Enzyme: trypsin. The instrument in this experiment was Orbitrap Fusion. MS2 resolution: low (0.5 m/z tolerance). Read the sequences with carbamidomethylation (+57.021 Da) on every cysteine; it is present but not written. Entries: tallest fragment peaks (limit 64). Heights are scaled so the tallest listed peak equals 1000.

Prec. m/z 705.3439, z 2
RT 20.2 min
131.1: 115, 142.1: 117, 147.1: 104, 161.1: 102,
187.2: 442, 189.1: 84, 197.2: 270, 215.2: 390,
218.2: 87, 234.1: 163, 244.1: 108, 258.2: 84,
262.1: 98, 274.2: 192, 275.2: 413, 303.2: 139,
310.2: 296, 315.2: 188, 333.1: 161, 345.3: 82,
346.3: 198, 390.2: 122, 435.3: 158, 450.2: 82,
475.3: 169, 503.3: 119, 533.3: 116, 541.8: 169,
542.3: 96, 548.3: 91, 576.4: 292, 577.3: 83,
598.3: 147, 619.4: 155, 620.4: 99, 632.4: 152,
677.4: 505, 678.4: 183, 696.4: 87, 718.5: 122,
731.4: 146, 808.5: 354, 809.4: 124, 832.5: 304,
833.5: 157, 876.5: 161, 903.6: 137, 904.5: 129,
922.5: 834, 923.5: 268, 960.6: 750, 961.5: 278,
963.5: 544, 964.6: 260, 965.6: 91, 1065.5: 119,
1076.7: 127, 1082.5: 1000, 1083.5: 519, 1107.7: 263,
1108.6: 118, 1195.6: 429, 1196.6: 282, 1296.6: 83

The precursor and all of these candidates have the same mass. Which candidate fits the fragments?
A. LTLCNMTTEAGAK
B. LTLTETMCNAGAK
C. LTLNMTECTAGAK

A = LTLCNMTTEAGAK. b and y ion matches: 15 for A, 12 for B and 11 for C.

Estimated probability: 0.99
Fragment matches: y1+ = 147.1, a2+ = 187.2, b2-H2O+ = 197.2, b2+ = 215.2, y2+ = 218.2, y3-NH3+ = 258.2, y3+ = 275.2, b3-H2O+ = 310.2, y4+ = 346.3, y5+ = 475.3, y10++ = 541.8, y6+ = 576.4, y6+ isotope = 577.3, y11++ = 598.3, y7+ = 677.4, y7+ isotope = 678.4, prec-H2O++ = 696.4, y8+ = 808.5, y8+ isotope = 809.4, y9+ = 922.5, y9+ isotope = 923.5, y10-NH3+ = 1065.5, y10+ = 1082.5, y10+ isotope = 1083.5, y11+ = 1195.6, y11+ isotope = 1196.6, y12+ = 1296.6